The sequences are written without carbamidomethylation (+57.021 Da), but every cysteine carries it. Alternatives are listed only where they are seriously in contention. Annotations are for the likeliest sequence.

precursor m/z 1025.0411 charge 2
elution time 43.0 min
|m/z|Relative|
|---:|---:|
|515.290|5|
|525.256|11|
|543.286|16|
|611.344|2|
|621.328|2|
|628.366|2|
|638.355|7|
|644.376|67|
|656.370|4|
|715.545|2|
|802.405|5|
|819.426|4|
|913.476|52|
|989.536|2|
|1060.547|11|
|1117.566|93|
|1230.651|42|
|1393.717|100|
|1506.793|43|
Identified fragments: 644.38 is y6, 913.48 is y9 +PGD, 1060.55 is y10 +F, 1117.57 is y11 +G, 1230.65 is y12 +I, 1393.72 is y13 +Y, 1506.79 is y14 +I, 543.29 is b5, 656.37 is b6 +I, 819.43 is b7 +Y, 989.54 is b9 +IG, 638.36 is b6-H2O, 802.41 is b7-NH3, 628.37 is a6
Assignment: SVENLIYIGFPGDPSTAIR
Estimated confidence: fairly high
Calculated monoisotopic mass: 2048.0579 Da | Intensity explained: 95% | Backbone bonds with an ion: 7 of 18 | Observed mass: 2048.068 Da | Residues the ladder does not order: S1-L5, P11-D13, P14-R19

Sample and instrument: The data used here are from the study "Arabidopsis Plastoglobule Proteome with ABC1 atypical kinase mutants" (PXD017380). In terms of species, the sample is from Arabidopsis thaliana. Proteins were proteolysed with trypsin. Data acquired on Q Exactive.